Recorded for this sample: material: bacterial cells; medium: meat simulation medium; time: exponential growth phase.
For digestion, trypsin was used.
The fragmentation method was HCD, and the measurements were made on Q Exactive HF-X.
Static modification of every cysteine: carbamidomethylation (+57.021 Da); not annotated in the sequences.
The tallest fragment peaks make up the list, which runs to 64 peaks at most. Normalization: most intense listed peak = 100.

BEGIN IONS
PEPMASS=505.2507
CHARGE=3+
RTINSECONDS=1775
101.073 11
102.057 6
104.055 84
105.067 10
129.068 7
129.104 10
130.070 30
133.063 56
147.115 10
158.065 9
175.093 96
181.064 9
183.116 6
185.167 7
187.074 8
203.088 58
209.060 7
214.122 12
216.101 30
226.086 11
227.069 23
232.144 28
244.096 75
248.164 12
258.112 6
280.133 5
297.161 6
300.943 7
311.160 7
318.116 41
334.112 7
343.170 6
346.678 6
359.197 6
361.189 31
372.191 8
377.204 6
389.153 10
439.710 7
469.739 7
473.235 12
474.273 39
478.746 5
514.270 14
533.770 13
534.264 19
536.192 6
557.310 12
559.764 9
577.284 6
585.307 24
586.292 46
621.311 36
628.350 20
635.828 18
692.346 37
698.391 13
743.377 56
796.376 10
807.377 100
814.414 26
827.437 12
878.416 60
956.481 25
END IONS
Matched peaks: y1 = 147.12, y2 = 248.16, y4 = 514.27, y5 = 585.31, y6 = 698.39, y7 = 827.44, y8 = 956.48, y8(2+) = 478.75, y10(2+) = 586.29, y11(2+) = 635.83, b2 = 244.10, b3 = 343.17, y1-H2O = 129.10, y3-H2O = 359.20, y8-H2O(2+) = 469.74, y9-H2O(2+) = 533.77, y9-NH3(2+) = 534.26, y10-H2O(2+) = 577.28, b2-H2O = 226.09, b2-NH3 = 227.07, a2 = 216.10, imm. Q = 101.07, imm. E = 102.06
Peptide matches:
- DQVSQEEIAHETK, probability 0.99
PTMs: none
Calculated mass: 1512.7056 Da
Mass error: +16.3 ppm
Bond coverage: 9 of 12
Species: Carnobacterium divergens
Precursor neutral mass: 1512.730 Da
Looks chimeric with: MADAM[Oxidation]IEGR (2+), giving b2 = 203.09, y2 = 232.14, b3 = 318.12, y3 = 361.19, b4 = 389.15, y4 = 474.27, b5 = 536.19, y5 = 621.31, y6 = 692.35, y7 = 807.38, y8 = 878.42